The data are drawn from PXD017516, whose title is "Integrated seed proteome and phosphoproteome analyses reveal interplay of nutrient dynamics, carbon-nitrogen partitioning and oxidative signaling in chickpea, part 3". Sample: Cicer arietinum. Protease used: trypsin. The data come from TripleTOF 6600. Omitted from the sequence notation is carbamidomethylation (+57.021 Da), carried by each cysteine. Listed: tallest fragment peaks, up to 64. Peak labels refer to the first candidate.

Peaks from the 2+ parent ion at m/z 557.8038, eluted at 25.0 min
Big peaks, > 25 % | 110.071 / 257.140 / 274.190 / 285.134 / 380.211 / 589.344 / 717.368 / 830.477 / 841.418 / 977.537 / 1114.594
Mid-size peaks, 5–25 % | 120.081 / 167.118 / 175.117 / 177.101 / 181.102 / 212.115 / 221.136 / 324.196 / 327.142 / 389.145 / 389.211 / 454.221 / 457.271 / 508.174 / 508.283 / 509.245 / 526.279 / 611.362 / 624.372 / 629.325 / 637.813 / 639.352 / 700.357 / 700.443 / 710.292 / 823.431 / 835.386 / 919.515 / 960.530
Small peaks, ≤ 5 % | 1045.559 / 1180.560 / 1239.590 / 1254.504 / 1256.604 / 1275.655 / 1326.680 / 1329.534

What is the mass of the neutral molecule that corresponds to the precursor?
Multiplying (m/z − 1.00728) by 2 gives a neutral mass of 1113.593 Da.

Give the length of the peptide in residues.
It contains 9 residues.

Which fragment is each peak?
mz,ion
175.117,y1 +R
274.190,y2 +V
389.211,y3 +D
830.477,y7
977.537,y8 +F
285.134,b2 +HF
526.279,b4 +LQ
639.352,b5 +I
841.418,b7 +SD
700.357,y6-NH3
960.530,y8-NH3
380.211,b3-H2O
509.245,b4-NH3
257.140,a2
611.362,a5
1114.594,prec
110.071,immonium H
120.081,immonium F

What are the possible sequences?
HFLQISDVR - confident, 99%

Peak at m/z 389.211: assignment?
You are looking at y3 at m/z 389.211, which corresponds to the last 3 residues (DVR), charge 1+.

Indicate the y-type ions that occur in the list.
y1, y2, y3, y7 and y8.

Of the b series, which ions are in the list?
b2, b4, b5 and b7.